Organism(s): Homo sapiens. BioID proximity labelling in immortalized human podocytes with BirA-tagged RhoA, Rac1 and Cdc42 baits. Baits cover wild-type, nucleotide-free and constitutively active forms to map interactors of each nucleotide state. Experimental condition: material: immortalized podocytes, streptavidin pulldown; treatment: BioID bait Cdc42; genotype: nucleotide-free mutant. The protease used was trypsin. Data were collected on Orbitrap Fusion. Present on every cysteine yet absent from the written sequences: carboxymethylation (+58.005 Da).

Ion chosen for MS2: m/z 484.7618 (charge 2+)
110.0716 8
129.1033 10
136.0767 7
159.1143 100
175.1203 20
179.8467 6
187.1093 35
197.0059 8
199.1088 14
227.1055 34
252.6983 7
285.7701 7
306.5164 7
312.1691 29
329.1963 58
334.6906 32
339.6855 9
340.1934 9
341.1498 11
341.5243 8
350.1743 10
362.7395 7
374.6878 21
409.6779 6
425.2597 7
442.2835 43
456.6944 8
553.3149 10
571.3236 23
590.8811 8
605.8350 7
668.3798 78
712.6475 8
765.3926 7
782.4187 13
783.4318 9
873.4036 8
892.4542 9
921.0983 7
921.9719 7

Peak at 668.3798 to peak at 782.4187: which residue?
Gap 114.0389: asparagine (N), residue mass 114.0429.

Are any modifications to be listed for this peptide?
Nope.

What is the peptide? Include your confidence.
SVNPEIPGR
Posterior probability: 99%

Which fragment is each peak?
159.1143 → a(2)
175.1203 → y(1)
187.1093 → b(2)
199.1088 → internal PE-28
227.1055 → internal PE
312.1691 → y(3)-17
329.1963 → y(3)
334.6906 → y(6)^2
341.1498 → internal NPE
425.2597 → y(4)-17
442.2835 → y(4)
553.3149 → y(5)-18
571.3236 → y(5)
668.3798 → y(6)
765.3926 → y(7)-17
782.4187 → y(7)

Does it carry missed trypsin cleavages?
Missed sites: 0.

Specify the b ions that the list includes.
b2.